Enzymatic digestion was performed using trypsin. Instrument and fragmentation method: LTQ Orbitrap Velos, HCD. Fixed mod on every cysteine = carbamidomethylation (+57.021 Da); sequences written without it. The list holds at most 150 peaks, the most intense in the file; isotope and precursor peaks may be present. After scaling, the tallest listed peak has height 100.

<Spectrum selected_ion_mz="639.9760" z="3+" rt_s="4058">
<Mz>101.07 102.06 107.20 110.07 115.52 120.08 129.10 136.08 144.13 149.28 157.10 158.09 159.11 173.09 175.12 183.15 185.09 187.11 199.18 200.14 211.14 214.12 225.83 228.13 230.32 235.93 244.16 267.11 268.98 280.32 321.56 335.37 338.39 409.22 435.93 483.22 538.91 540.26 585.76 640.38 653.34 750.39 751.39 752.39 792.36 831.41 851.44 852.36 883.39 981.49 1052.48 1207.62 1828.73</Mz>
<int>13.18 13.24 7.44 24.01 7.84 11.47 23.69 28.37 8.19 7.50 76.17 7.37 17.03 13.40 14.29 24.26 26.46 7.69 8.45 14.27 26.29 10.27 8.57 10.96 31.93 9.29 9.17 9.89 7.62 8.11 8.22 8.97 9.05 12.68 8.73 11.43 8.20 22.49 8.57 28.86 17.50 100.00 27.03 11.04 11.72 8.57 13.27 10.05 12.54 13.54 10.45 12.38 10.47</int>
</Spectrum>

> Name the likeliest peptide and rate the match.
SPPEHYVQETPLMFSR [secure]

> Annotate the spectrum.
175.12 [y1], 409.22 [y3], 540.26 [y4], 653.34 [y5], 750.39 [y6], 851.44 [y7], 1207.62 [y10], 185.09 [b2], 158.09 [y1-NH3], 792.36 [b7-H2O], 157.10 [a2], 183.15 [internal PL-CO], 200.14 [internal VQ-CO], 211.14 [internal PL], 228.13 [internal VQ], 267.11 [internal EH], 101.07 [Imm-Q], 102.06 [Imm-E], 110.07 [Imm-H], 120.08 [Imm-F], 136.08 [Imm-Y], 751.39 [y6 M+1], 752.39 [y6 M+2]

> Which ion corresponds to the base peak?
Peak m/z 750.39 -> y6: the last 6 residues (PLMFSR), charge 1+.

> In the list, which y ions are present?
y1, y3, y4, y5, y6, y7 and y10.